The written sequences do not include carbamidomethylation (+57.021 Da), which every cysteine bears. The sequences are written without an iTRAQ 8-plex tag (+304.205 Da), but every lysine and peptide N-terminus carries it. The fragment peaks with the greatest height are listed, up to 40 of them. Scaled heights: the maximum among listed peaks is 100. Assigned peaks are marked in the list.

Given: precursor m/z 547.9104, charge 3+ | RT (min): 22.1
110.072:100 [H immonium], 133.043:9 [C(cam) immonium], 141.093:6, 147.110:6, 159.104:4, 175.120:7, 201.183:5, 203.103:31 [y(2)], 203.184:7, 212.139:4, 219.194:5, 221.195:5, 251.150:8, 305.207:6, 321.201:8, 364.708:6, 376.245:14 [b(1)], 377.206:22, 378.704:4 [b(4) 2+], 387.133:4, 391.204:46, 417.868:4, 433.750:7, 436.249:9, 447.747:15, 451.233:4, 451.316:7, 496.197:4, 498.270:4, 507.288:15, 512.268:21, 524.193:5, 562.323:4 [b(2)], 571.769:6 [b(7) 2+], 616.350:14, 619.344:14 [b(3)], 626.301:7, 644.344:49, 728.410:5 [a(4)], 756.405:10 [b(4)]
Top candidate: AWGHPCEHCPS, very strong
Calculated monoisotopic mass: 1640.7131 Da
Error: -2.3 ppm
Share of listed intensity explained: 38%
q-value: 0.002
Source protein: Putative fibrillin-2-like (C7M84_002386, A0A3R7PW33)
Residues: 199-209
Observed mass: 1640.709 Da

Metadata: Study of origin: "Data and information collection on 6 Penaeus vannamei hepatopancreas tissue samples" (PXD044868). The analysed material came from Penaeus vannamei. Recorded for this sample: material: hepatopancreas; treatment: white spot syndrome virus infection; time: 12 h post infection. The proteins had been digested by trypsin. Instrument | Q Exactive HF.